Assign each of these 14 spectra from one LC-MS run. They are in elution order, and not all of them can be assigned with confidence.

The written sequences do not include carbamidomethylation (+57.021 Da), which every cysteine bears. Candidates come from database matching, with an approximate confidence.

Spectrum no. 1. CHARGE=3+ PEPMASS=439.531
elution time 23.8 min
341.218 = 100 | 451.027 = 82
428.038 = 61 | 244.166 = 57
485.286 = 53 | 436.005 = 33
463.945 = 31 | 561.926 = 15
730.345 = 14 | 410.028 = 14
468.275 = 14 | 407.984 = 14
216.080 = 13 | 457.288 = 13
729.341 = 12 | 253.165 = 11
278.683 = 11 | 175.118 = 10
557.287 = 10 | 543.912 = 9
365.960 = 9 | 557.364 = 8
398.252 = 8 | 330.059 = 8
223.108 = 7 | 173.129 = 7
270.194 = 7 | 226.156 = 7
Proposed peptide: unassigned

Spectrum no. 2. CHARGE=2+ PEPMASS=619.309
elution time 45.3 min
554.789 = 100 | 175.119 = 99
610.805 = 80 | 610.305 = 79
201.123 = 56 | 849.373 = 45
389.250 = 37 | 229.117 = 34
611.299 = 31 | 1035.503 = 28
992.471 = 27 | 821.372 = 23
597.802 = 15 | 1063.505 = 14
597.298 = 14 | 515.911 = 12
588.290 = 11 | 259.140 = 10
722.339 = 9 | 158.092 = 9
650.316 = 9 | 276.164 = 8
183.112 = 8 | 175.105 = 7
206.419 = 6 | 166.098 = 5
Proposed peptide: none found

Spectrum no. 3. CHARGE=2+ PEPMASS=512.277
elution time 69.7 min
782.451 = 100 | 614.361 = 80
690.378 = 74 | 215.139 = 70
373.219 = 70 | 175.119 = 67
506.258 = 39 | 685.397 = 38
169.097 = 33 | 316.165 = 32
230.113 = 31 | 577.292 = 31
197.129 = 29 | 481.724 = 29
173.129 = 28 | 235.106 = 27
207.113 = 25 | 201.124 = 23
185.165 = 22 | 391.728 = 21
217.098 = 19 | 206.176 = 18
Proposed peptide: FSVLASGGASK - 90%
Modified residues: none
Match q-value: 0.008
Ions assigned:
- a2, 207.113
- b2-H2O, 217.098
- b2, 235.106
- b3-H2O, 316.165
- y6, 506.258
- y7, 577.292
- y8, 690.378
Probably co-isolated: EIPALQPTR, 2+, precursor 512.79. Ions: y1 175.119, y3 373.219, y5 614.361, y6 685.397, y7 782.451

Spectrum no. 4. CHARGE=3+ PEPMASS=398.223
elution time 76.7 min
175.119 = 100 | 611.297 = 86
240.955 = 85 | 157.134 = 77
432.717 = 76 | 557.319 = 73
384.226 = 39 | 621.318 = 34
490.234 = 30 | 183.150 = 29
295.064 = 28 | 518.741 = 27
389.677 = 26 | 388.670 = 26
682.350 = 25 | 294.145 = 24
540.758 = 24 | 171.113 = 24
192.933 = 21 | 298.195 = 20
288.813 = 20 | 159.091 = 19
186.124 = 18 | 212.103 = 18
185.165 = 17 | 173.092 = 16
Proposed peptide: no confident match

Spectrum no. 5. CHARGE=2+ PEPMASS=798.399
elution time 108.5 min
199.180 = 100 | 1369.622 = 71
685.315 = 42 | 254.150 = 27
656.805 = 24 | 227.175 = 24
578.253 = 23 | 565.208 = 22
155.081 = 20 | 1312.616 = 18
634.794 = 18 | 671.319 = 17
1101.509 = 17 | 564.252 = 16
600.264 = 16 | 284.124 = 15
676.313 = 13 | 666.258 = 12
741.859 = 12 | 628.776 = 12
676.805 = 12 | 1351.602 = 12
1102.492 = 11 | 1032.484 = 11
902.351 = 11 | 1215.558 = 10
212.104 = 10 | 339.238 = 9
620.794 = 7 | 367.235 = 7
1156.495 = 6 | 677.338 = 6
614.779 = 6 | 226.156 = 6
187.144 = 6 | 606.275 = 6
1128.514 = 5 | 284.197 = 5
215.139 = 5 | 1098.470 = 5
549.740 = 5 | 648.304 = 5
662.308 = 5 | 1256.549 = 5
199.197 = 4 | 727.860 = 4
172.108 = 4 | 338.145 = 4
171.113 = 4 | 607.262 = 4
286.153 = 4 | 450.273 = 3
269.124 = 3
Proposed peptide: unidentified

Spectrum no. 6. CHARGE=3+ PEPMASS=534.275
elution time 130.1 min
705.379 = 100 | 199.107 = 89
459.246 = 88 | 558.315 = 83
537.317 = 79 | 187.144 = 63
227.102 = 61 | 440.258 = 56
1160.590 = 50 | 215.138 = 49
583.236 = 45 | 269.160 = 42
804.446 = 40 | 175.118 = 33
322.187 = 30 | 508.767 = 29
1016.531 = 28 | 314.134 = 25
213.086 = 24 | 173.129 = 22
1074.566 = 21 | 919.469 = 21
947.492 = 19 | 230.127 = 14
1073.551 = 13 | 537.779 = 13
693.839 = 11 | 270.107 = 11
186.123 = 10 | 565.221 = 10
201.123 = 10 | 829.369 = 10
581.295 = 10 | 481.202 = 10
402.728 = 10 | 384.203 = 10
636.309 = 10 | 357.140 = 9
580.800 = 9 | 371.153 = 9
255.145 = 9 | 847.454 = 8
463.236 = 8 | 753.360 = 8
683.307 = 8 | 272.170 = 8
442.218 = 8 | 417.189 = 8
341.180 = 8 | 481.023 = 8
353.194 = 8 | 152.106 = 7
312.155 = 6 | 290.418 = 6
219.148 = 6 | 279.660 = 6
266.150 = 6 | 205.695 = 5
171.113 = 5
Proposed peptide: unknown

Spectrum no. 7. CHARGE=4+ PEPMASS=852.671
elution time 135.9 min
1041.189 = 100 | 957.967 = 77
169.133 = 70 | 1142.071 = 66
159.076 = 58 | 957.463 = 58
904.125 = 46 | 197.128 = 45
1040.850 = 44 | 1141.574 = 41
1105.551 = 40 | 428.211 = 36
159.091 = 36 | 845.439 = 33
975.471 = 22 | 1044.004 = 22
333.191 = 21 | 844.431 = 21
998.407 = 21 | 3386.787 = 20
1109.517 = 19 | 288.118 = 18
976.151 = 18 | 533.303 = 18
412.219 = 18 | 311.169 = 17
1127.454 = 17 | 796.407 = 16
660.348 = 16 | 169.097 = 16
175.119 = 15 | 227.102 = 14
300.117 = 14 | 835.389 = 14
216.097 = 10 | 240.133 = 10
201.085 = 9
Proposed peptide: SAEPVNTPSDKPVTAPVARPPAGEEDFDSLWK - 90%
Modified residues: none
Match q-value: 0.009
Ions assigned:
- b2, 159.076
- W immonium, 159.091
- b3, 288.118
- int(PSD), 300.117
- int(PVN), 311.169
- y2, 333.191
- int(PVNT), 412.219
- int(PSDK), 428.211
- y4, 533.303
- b16 2+, 796.407
- y17 2+, 957.463
- y17 2+ M+1, 957.967
- y27 3+, 975.471
- y29 3+, 1040.850
- y29 3+ M+1, 1041.189
- b11-NH3, 1109.517
- y21 2+, 1141.574
- y21 2+ M+1, 1142.071

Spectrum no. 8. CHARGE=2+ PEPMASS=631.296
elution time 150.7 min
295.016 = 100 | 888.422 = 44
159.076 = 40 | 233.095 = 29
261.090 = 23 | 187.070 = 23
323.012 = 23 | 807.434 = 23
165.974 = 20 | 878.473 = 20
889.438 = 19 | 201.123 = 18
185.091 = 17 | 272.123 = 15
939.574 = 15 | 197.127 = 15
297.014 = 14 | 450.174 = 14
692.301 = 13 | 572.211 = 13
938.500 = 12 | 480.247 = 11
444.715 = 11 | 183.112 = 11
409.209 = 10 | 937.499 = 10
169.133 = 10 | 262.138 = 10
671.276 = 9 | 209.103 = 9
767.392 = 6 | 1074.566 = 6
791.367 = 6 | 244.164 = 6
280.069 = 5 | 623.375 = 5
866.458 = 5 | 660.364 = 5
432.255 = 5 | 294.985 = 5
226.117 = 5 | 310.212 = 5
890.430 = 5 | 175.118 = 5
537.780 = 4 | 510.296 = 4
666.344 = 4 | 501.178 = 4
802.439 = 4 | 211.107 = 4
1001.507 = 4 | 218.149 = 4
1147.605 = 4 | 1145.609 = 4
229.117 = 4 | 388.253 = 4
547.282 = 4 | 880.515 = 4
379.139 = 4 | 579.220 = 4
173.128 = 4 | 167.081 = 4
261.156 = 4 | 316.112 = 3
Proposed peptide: no peptide assigned
Several fragments fit a peptide of similar m/z: DAESLEVAHAVTSVAFDK, 3+, precursor 630.32. Ions: b2 187.070, y2 262.138, b3 316.112, y3 409.209, y4 480.247, y6 666.344, y7 767.392, y8 866.458, y9 937.499

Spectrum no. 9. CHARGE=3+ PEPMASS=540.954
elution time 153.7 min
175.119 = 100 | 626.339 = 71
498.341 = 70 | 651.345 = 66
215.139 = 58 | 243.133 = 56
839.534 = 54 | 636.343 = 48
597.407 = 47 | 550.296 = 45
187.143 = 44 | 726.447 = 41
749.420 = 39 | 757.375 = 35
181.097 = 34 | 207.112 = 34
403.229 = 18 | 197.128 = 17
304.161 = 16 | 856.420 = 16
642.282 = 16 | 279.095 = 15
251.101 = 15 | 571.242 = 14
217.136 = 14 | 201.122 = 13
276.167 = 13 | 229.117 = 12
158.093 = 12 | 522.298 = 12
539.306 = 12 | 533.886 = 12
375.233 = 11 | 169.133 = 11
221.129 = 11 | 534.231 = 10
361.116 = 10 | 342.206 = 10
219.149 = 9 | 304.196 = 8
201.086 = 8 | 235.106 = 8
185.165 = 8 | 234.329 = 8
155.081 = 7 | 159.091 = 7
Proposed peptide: YGPQNVGGVINFVTR - 90%
Modified residues: none
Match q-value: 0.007
Ions assigned:
- y1-NH3, 158.093
- y1, 175.119
- y2, 276.167
- y3, 375.233
- y4, 522.298
- y5, 636.343
- b6-NH3, 642.282
- y6, 749.420

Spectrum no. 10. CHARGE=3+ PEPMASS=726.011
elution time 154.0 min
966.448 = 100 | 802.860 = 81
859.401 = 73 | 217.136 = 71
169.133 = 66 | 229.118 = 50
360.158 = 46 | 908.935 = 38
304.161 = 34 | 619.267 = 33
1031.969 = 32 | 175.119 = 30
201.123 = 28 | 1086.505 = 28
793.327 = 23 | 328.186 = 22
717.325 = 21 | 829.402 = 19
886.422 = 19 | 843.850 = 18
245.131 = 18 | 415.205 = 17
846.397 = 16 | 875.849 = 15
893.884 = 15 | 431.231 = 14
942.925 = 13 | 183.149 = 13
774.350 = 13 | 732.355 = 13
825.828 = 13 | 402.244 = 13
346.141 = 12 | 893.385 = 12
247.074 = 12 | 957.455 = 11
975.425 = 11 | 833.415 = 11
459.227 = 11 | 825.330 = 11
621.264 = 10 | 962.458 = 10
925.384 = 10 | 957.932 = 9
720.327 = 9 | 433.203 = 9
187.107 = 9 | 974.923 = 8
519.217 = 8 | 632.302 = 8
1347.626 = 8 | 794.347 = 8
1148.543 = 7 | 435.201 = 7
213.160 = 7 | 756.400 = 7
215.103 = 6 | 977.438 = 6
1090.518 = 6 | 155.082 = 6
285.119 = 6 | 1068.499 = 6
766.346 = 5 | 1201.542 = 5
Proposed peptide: no peptide assigned

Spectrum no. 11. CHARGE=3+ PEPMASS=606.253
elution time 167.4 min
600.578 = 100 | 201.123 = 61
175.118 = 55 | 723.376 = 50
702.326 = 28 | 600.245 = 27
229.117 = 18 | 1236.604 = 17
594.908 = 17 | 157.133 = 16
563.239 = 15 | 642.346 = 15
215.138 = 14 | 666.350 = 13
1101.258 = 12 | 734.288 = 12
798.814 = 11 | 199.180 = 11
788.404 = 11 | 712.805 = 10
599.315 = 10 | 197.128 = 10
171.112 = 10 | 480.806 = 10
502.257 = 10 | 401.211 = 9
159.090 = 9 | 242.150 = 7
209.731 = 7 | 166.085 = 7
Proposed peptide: not identified

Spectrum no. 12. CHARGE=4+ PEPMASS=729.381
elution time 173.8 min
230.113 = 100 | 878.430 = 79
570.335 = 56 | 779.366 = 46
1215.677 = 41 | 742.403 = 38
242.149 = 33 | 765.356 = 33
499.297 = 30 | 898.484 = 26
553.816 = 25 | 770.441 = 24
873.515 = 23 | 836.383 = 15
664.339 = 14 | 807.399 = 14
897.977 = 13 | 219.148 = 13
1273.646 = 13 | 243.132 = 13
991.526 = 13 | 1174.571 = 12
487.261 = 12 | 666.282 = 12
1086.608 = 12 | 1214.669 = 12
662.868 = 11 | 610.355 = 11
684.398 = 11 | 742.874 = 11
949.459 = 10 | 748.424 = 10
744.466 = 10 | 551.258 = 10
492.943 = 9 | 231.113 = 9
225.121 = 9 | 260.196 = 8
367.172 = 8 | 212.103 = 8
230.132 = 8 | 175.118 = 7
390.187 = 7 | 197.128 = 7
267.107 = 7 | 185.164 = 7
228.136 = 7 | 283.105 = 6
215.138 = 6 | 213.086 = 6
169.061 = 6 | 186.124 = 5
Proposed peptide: unassigned

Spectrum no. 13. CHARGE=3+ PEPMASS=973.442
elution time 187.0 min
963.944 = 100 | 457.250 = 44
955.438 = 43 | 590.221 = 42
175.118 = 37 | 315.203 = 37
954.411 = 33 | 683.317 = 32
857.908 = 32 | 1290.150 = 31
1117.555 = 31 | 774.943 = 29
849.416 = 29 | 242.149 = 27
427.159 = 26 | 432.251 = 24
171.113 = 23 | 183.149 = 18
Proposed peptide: unassigned

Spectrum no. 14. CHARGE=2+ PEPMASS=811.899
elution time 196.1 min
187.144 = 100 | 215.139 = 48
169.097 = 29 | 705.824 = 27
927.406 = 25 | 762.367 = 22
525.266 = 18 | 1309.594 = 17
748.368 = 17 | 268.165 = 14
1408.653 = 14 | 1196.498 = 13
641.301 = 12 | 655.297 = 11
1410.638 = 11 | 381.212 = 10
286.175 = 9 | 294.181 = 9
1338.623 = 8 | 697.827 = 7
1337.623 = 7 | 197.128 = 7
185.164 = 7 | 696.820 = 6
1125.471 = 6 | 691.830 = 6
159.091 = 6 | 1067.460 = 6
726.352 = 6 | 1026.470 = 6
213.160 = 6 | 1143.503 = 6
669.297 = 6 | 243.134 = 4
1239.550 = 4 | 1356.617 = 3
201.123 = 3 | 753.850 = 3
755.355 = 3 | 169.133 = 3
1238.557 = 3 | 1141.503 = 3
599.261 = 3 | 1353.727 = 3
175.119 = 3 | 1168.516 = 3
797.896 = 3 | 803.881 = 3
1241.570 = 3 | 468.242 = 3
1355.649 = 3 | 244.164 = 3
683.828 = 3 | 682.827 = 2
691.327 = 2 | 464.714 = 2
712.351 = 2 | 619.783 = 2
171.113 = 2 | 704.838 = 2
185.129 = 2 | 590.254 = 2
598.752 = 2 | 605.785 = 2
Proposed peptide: unidentified

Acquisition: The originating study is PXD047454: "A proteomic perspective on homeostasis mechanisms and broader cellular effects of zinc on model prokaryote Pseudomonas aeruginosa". Sample origin: Pseudomonas aeruginosa PAO1. Proteomic study of how zinc availability affects Pseudomonas aeruginosa, comparing cultures grown in M9 minimal medium with or without 14.2 µM added Zn2+. Strain MPAO1 and a cntM knockout unable to make the zinc-complexing metabolite pseudopaline were used, with biological triplicates analysed by both DDA and DIA. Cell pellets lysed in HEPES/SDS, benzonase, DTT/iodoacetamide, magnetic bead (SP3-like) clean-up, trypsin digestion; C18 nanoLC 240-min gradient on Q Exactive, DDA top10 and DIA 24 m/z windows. Sample conditions: material: cells; medium: M9 minimal medium; time: 16 h (mid-log phase). The digestion used trypsin. Data were collected on Q Exactive.